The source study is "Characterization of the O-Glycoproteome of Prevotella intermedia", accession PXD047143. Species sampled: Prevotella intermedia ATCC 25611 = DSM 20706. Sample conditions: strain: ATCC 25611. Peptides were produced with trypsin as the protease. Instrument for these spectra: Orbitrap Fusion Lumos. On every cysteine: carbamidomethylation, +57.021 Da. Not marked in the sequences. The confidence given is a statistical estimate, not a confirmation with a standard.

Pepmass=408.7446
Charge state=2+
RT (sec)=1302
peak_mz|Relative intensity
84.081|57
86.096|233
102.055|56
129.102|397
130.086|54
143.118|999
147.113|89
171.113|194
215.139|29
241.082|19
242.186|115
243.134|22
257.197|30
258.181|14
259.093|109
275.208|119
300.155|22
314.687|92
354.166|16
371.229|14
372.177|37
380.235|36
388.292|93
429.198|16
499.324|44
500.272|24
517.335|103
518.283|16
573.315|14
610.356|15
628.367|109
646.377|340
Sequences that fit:
- GLEELKK: weak, 50%
- GLEEIKK: weak, 50%
Mass alone cannot separate the I and L versions.
Observed mass: 815.475 Da
Peak annotations, assuming the first: 147.113 is y1 | 275.208 is y2 | 388.292 is y3 | 517.335 is y4 | 646.377 is y5 | 380.235 is y6^2+ | 171.113 is b2 | 300.155 is b3 | 429.198 is b4 | 129.102 is y1-H2O | 130.086 is y1-NH3 | 257.197 is y2-H2O | 258.181 is y2-NH3 | 499.324 is y4-H2O | 628.367 is y5-H2O | 314.687 is y5-H2O^2+ | 371.229 is y6-H2O^2+ | 143.118 is a2 | 215.139 is LE-CO internal | 241.082 is EE-H2O internal | 242.186 is LK internal | 243.134 is LE internal | 259.093 is EE internal | 354.166 is LEE-H2O internal | 372.177 is LEE internal | 500.272 is EELK internal | 84.081 is Imm-K-NH3 | 86.096 is Imm-L/I | 102.055 is Imm-E